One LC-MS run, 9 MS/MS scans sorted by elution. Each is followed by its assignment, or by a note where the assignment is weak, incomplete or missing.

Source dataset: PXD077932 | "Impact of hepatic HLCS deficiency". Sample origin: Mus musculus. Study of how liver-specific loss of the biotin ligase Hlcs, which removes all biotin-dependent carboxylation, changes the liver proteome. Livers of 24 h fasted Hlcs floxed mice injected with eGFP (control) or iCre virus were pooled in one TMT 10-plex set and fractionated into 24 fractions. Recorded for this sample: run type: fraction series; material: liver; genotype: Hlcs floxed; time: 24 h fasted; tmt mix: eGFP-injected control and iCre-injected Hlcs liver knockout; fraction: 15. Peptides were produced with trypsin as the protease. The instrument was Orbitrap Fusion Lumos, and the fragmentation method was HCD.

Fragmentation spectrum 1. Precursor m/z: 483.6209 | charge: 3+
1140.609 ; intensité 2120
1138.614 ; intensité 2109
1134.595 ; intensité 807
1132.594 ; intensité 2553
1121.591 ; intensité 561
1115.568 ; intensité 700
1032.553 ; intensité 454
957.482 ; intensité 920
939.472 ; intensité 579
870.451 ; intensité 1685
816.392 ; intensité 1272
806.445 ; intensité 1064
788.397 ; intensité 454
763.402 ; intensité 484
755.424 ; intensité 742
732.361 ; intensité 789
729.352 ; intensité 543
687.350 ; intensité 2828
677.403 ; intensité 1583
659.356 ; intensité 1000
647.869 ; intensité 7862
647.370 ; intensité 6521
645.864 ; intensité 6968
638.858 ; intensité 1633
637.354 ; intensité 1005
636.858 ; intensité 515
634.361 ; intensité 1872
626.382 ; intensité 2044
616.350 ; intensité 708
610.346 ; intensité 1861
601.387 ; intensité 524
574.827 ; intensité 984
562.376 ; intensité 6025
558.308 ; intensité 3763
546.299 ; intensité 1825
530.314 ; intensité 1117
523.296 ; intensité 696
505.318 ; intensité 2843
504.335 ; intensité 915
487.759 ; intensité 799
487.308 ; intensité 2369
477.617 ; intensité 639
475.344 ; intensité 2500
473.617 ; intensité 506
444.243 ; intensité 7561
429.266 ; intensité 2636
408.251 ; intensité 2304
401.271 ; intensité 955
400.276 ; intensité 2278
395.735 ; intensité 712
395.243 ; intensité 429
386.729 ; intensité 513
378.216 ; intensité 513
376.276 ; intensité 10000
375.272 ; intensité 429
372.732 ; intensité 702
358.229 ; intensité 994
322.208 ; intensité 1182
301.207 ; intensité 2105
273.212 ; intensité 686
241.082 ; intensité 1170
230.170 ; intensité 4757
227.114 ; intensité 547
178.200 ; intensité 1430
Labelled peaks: y1 +K[TMT6plex] at 376.276, y2 +V at 475.344, y3 +S at 562.376, y4 +D at 677.403, y5 +E at 806.445, y8 2+ +VSR at 574.827, b1 +[TMT6plex]-A at 301.207, b2 +V at 400.276, b3 +S at 487.308, b4 2+ +R at 322.208, b5 2+ +E at 386.729, b6 2+ +D at 444.243, b7 2+ +S at 487.759, y7-NH3 at 1032.553, b4-NH3 at 626.382, b5-NH3 at 755.424, b5-NH3 2+ at 378.216, b6-NH3 at 870.451, b7-NH3 at 957.482, a1 at 273.212, parent-H2O 3+ at 477.617, cleaved tag at 230.170
ID: [TMT6plex]-AVSREDSVK[TMT6plex]
Probability correct: 99%
Precursor neutral mass: 1447.841 Da

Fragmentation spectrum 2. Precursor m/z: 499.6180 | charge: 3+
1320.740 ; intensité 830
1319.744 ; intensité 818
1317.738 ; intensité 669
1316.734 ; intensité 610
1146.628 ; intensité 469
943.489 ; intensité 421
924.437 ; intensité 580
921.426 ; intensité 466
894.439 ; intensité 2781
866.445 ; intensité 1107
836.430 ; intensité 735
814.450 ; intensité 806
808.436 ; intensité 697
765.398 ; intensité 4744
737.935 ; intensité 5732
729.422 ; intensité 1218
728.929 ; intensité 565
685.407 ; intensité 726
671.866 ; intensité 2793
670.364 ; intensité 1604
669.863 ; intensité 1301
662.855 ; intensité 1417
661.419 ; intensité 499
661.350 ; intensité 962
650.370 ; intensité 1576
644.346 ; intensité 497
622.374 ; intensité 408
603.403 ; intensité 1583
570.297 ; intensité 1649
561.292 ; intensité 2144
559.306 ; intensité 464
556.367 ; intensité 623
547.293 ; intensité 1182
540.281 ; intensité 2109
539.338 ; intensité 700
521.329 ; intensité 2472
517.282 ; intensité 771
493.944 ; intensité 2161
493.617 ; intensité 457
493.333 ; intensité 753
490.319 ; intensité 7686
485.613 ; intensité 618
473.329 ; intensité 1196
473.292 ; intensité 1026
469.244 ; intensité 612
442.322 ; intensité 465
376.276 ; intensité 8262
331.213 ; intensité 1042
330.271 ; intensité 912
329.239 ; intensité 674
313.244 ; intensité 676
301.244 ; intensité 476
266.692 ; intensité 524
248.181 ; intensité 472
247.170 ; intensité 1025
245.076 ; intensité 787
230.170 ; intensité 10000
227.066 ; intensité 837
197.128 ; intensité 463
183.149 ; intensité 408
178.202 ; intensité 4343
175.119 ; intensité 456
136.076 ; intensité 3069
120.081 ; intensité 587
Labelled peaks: y1 +K[TMT6plex] at 376.276, y2 +N at 490.319, y3 +I at 603.403, y7 2+ at 570.297, b2 +K[TMT6plex]Y at 521.329, b3 +E at 650.370, b4 +D at 765.398, b5 +E at 894.439, b7 2+ +IN at 561.292, y2-NH3 at 473.292, a1 at 330.271, a2 at 493.333, a3 at 622.374, a5 at 866.445, parent-H2O 3+ at 493.617, parent-NH3 3+ at 493.944, ED-H2O internal at 227.066, ED internal at 245.076, imm(Y) at 136.076, cleaved tag at 230.170
ID: K[TMT6plex]YEDEINK[TMT6plex]
Probability correct: 95%
Precursor neutral mass: 1495.832 Da

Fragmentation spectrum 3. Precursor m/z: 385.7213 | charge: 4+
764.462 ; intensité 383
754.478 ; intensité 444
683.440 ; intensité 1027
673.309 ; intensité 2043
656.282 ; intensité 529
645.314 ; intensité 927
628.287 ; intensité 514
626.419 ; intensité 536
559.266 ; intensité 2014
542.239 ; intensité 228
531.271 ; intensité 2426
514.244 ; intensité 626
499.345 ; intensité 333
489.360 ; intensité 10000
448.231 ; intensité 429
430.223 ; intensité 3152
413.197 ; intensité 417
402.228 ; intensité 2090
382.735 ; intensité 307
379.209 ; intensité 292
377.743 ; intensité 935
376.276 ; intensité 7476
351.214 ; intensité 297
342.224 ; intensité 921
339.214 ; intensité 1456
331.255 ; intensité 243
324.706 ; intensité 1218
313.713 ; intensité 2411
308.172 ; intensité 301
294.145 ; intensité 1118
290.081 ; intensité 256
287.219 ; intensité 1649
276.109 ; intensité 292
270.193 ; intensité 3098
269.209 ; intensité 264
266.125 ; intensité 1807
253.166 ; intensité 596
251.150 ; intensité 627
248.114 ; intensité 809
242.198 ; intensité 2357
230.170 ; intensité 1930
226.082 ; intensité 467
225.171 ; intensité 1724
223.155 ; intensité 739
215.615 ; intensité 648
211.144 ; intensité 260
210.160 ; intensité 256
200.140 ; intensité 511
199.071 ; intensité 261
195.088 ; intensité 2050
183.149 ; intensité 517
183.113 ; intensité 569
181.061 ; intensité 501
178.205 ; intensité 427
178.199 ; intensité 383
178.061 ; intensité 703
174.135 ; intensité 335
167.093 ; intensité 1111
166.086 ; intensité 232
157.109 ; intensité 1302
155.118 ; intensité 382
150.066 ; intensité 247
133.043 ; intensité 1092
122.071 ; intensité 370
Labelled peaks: y1 +K[TMT6plex] at 376.276, y2 +L at 489.360, y3 +H at 626.419, y3 2+ at 313.713, y4 +G at 683.440, y4 2+ at 342.224, y5 +A at 754.478, y5 2+ at 377.743, b2 +RL at 270.193, b3 +C[Carbamidomethyl] at 430.223, b3 2+ at 215.615, b4 +E at 559.266, b5 +N at 673.309, b2-NH3 at 253.166, b3-NH3 at 413.197, b4-NH3 at 542.239, b5-NH3 at 656.282, a2 at 242.198, a3 at 402.228, a4 at 531.271, a5 at 645.314, GH-CO internal at 167.093, GH internal at 195.088, HL-CO internal at 223.155, HL internal at 251.150, AGH internal at 266.125, C[Carbamidomethyl]E internal at 290.081, GHL internal at 308.172, IAGH internal at 379.209, imm(C(cam)) at 133.043, cleaved tag at 230.170
ID: RLC[Carbamidomethyl]ENIAGHLK[TMT6plex]
Probability correct: 99%
Precursor neutral mass: 1538.856 Da

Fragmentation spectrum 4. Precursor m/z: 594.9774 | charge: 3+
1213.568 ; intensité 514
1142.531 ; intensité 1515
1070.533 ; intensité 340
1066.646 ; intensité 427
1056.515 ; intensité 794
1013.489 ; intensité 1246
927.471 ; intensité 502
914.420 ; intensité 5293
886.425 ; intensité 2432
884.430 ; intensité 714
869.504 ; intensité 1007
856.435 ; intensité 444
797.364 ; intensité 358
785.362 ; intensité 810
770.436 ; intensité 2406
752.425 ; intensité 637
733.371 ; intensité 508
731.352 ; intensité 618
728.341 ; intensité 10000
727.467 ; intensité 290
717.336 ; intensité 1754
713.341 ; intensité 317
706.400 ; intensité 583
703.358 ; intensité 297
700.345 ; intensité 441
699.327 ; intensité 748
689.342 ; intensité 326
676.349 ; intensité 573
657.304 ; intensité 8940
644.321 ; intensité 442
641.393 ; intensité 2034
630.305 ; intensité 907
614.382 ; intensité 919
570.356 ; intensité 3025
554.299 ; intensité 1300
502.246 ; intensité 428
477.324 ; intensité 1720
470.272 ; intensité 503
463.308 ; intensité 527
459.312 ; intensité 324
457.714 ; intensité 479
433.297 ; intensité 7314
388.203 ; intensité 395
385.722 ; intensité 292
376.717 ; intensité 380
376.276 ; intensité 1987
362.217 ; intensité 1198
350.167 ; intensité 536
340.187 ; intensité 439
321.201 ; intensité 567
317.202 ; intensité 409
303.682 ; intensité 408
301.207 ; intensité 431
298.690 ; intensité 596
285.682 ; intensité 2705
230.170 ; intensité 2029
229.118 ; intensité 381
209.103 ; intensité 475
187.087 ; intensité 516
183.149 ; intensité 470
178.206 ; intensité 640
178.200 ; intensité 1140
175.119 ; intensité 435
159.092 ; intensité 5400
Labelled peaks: y1 +K[TMT6plex] at 376.276, y2 +G at 433.297, y3 +H at 570.356, y3 2+ at 285.682, y4 +A at 641.393, y4 2+ at 321.201, y5 +E at 770.436, y5 2+ at 385.722, y6 +V at 869.504, b1 +[TMT6plex]-A at 301.207, b5 at 657.304, b6 +A at 728.341, b7 +W at 914.420, b8 +V at 1013.489, b9 +E at 1142.531, b10 +A at 1213.568, y5-H2O at 752.425, y5-H2O 2+ at 376.717, y11-H2O 2+ at 689.342, a6 at 700.345, a7 at 886.425, AH internal at 209.103, VE internal at 229.118, imm(W) at 159.092, cleaved tag at 230.170
ID: [TMT6plex]-ASN[Ammonia-loss]GDAWVEAHGK[TMT6plex]
Probability correct: 70%
Other candidates: another sequence or form, probability 30%
Precursor neutral mass: 1781.910 Da

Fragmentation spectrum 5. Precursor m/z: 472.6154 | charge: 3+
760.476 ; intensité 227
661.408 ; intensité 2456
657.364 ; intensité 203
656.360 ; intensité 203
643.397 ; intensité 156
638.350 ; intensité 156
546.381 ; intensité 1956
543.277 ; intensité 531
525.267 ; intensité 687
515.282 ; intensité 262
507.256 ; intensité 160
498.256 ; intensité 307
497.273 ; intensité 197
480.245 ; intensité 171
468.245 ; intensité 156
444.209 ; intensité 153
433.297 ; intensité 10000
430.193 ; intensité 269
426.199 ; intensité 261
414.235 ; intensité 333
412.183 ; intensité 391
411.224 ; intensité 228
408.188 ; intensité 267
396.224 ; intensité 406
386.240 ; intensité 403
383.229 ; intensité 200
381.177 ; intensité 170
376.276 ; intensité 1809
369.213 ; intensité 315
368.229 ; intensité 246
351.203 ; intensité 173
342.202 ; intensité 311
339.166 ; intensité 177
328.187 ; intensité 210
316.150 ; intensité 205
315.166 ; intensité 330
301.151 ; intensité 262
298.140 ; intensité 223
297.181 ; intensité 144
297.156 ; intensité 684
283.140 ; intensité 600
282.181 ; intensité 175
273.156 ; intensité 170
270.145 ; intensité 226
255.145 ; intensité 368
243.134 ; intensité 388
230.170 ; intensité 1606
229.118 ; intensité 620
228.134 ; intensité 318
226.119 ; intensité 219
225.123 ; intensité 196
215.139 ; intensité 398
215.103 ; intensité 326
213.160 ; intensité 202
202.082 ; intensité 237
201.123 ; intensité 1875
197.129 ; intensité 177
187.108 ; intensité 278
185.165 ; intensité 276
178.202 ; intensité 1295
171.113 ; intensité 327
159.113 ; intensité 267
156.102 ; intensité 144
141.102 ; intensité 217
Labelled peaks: y1 +K[TMT6plex] at 376.276, y2 +G at 433.297, y3 +I at 546.381, y4 +D at 661.408, y5 +V at 760.476, b2 +LG at 171.113, b3 +G at 228.134, b4 +S at 315.166, b5 +V at 414.235, b6 +E at 543.277, b7 +L at 656.360, y4-H2O at 643.397, b4-H2O at 297.156, b5-H2O at 396.224, b6-H2O at 525.267, b7-H2O at 638.350, a5 at 386.240, a6 at 515.282, SV-CO internal at 159.113, LV-CO internal at 185.165, SV internal at 187.108, VE-CO internal at 201.123, GGS internal at 202.082, LV internal at 213.160, VD internal at 215.103, EL-CO internal at 215.139, EL-H2O internal at 225.123, VE internal at 229.118, EL internal at 243.134, SVE-H2O internal at 298.140, GGSV internal at 301.151, SVE internal at 316.150, LVD internal at 328.187, VEL internal at 342.202, cleaved tag at 230.170
ID: LGGSVELVDIGK[TMT6plex]
Probability correct: 99%
Precursor neutral mass: 1414.824 Da

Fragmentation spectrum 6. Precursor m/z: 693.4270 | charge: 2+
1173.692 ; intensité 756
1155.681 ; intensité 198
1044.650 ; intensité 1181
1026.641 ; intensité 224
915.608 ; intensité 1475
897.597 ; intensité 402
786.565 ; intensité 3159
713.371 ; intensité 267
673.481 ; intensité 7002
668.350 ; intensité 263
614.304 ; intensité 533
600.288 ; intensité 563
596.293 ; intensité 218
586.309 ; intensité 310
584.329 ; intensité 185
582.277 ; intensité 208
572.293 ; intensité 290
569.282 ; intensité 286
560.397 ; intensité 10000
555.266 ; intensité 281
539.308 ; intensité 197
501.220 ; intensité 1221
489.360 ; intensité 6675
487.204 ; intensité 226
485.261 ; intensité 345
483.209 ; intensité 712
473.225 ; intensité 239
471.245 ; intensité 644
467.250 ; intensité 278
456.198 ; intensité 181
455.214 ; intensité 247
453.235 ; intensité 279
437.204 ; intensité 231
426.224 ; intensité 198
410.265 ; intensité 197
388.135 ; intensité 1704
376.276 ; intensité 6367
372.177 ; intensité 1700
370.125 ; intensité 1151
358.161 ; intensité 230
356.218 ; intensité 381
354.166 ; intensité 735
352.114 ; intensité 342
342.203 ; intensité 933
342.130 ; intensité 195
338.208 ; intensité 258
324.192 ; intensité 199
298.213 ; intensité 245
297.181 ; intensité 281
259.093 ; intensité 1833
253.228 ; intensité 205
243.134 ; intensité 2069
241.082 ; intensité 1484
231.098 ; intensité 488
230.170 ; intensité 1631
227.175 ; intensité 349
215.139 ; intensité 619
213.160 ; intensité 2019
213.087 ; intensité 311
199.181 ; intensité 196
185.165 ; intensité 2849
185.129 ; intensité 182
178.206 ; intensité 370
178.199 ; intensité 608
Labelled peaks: y1 +K[TMT6plex] at 376.276, y2 +L at 489.360, y3 +A at 560.397, y4 +L at 673.481, y5 +L at 786.565, y6 +E at 915.608, y7 +E at 1044.650, y8 +E at 1173.692, b2 +VL at 213.160, b3 +E at 342.203, b4 +E at 471.245, b5 +E at 600.288, b6 +L at 713.371, y6-H2O at 897.597, y7-H2O at 1026.641, y8-H2O at 1155.681, b3-H2O at 324.192, b4-H2O at 453.235, b5-H2O at 582.277, a2 at 185.165, a5 at 572.293, LA internal at 185.129, LL-CO internal at 199.181, LE-CO internal at 215.139, LL internal at 227.175, EE-CO internal at 231.098, EE-H2O internal at 241.082, LE internal at 243.134, EE internal at 259.093, LLA internal at 298.213, ELL-H2O internal at 338.208, LEE-H2O internal at 354.166, ELL internal at 356.218, EEE-H2O internal at 370.125, LEE internal at 372.177, EEE internal at 388.135, EELL internal at 485.261, LEEE internal at 501.220, cleaved tag at 230.170
ID: VLEEELLALK[TMT6plex]
Probability correct: 99%
Precursor neutral mass: 1384.839 Da

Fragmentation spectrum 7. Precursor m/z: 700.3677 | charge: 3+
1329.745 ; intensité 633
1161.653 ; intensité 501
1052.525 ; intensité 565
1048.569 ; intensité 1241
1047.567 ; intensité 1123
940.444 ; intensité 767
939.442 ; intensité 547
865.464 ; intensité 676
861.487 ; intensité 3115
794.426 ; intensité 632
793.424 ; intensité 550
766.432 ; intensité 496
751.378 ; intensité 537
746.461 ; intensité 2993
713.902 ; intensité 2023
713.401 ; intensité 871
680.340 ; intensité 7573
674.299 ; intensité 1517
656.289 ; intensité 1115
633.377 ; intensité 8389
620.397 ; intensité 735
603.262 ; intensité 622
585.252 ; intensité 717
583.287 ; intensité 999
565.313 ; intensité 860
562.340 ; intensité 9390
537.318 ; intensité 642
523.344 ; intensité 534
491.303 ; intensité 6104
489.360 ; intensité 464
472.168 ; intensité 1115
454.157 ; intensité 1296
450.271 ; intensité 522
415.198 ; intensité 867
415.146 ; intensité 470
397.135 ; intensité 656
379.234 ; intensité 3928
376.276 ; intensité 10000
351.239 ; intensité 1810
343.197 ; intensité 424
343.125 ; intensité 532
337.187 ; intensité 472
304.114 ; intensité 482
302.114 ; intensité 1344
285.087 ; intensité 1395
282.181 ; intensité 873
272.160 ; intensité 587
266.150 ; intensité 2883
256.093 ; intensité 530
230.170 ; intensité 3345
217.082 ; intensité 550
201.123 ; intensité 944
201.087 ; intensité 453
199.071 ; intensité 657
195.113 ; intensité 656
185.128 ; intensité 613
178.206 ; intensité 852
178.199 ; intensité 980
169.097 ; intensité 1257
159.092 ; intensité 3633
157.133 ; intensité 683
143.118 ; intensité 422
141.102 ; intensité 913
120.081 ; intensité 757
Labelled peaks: y1 +K[TMT6plex] at 376.276, y2 +D at 491.303, y3 +A at 562.340, y4 +A at 633.377, y5 +L at 746.461, y6 +D at 861.487, y7 +W at 1047.567, y11 2+ at 713.401, b2 +ES at 217.082, b6 at 603.262, b7 +A at 674.299, b10 +PPA at 939.442, b11 +L at 1052.525, b2-H2O at 199.071, b4-H2O at 415.146, b5-H2O at 472.168, b6-H2O at 585.252, b7-H2O at 656.289, a3 at 304.114, AP-CO internal at 141.102, LA-CO internal at 157.133, AP internal at 169.097, LA internal at 185.128, PP internal at 195.113, APP internal at 266.150, TGL internal at 272.160, LAP internal at 282.181, WD internal at 302.114, APPA internal at 337.187, TGLA internal at 343.197, LAPP internal at 379.234, LWD internal at 415.198, PPALW internal at 565.313, PALWD internal at 583.287, PPALWD internal at 680.340, imm(W) at 159.092, cleaved tag at 230.170, y7 iso1 at 1048.569
ID: ESDTGLAPPALWDLAADK[TMT6plex]
Probability correct: 99%
Precursor neutral mass: 2098.081 Da

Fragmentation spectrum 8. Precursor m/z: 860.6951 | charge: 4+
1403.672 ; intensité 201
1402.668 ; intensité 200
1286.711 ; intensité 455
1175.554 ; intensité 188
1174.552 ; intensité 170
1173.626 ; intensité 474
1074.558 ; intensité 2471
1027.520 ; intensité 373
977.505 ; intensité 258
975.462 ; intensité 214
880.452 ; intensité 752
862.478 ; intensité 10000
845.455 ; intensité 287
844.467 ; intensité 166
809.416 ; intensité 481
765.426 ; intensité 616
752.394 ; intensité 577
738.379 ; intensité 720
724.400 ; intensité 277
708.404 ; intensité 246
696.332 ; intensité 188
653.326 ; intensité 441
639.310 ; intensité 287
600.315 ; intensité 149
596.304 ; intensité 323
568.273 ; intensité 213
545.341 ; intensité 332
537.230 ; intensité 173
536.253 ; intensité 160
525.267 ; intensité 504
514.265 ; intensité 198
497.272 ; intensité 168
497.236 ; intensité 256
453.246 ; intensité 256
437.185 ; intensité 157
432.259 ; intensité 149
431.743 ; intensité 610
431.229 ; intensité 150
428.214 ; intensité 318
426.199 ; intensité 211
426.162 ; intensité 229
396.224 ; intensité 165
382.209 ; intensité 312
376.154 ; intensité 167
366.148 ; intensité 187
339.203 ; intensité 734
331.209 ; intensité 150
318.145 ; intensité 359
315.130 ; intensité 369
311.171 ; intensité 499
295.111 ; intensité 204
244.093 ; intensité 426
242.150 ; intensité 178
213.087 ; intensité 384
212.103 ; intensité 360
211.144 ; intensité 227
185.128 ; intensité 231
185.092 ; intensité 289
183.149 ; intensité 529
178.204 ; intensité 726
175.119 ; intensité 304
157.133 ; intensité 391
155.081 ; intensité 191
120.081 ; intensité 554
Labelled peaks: y1 +R at 175.119, y3 +GV at 331.209, y4 +T at 432.259, y5 +L at 545.341, y6 +Y at 708.404, y7 +G at 765.426, y8 +P at 862.478, y8 2+ at 431.743, y9 +D at 977.505, y10 +P at 1074.558, y11 +V at 1173.626, y12 +I at 1286.711, b2 +AL at 185.128, b4 +QD at 428.214, b5 +P at 525.267, b6 +N at 639.310, b7 +V at 738.379, b8 +A at 809.416, b9 +A at 880.452, b10 +F at 1027.520, b11 +M[Oxidation] at 1174.552, b13 +VE at 1402.668, y8-H2O at 844.467, y8-NH3 at 845.455, a2 at 157.133, a5 at 497.272, PG internal at 155.081, PI-CO internal at 183.149, DP-CO internal at 185.092, PI internal at 211.144, PN internal at 212.103, DP internal at 213.087, LQ internal at 242.150, QD internal at 244.093, FM[Oxidation] internal at 295.111, PNV internal at 311.171, QGE internal at 315.130, PGY internal at 318.145, PIQ internal at 339.203, AFM[Oxidation] internal at 366.148, M[Oxidation]VE internal at 376.154, PNVA internal at 382.209, PIQG internal at 396.224, DPNV internal at 426.199, PGYL internal at 431.229, AAFM[Oxidation] internal at 437.185, PNVAA internal at 453.246, PIQGEA internal at 596.304, PNVAAF internal at 600.315, imm(F) at 120.081, b11 iso1 at 1175.554, b13 iso1 at 1403.672
ID: ALQDPNVAAFM[Oxidation]VEPIQGEAGVIVPDPGYLTGVR
Probability correct: 99%
Precursor neutral mass: 3438.751 Da

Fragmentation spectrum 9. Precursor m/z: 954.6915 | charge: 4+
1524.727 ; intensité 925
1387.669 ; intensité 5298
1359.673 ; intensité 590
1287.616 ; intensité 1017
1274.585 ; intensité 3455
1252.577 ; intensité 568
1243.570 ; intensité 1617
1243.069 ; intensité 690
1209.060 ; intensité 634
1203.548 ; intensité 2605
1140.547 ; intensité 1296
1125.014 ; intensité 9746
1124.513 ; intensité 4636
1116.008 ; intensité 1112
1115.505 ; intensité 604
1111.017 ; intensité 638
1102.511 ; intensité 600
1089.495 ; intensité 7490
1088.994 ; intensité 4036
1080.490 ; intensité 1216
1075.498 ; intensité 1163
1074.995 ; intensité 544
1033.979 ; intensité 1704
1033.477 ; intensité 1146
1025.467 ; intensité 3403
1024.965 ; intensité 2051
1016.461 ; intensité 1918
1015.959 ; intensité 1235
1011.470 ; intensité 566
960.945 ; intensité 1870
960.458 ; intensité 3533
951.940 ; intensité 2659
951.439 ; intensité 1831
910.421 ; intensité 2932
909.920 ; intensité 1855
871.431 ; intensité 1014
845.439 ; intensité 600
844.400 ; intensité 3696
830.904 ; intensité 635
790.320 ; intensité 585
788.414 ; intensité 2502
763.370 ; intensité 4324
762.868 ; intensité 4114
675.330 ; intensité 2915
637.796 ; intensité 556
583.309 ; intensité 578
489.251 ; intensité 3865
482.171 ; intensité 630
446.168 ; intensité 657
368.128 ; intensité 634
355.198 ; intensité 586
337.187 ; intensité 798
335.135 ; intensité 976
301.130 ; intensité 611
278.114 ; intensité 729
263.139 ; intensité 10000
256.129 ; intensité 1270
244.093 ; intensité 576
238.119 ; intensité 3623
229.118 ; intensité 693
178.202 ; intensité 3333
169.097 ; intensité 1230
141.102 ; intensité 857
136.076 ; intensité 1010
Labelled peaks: y2 +PF at 263.139, b3 +[TMT6plex]-GSD at 489.251, b4 +W at 675.330, b5 +L at 788.414, b6 +G at 845.439, b7 +D at 960.458, b9 +QD at 1203.548, b10 +A at 1274.585, b11 +I at 1387.669, b12 +H at 1524.727, b12 2+ at 762.868, b13 2+ +Y at 844.400, b14 2+ +M at 909.920, b16 2+ +TE at 1024.965, b17 2+ +Q at 1088.994, b18 2+ +A at 1124.513, b15-H2O 2+ at 951.439, b16-H2O 2+ at 1015.959, b17-NH3 2+ at 1080.490, b18-H2O 2+ at 1115.505, b18-NH3 2+ at 1116.008, b21-H2O 2+ at 1243.069, b21-NH3 2+ at 1243.570, a11 at 1359.673, AP-CO internal at 141.102, AP internal at 169.097, VE internal at 229.118, PAS-H2O internal at 238.119, DQ internal at 244.093, PAS internal at 256.129, NY internal at 278.114, HY internal at 301.130, NYG internal at 335.135, PASV internal at 355.198, YGM[Oxidation] internal at 368.128, NYGM[Oxidation] internal at 482.171, PASVVE internal at 583.309, imm(Y) at 136.076, b12 2+ iso1 at 763.370, b14 2+ iso1 at 910.421, b15-H2O 2+ iso1 at 951.940, b16-H2O 2+ iso1 at 1016.461, b16 2+ iso1 at 1025.467, b17 2+ iso1 at 1089.495, b18 2+ iso1 at 1125.014
ID: [TMT6plex]-GSDWLGDQDAIHYMTEQAPASVVELENYGM[Oxidation]PF
Probability correct: 85%
Other candidates: another sequence or form, probability 15%
Precursor neutral mass: 3814.737 Da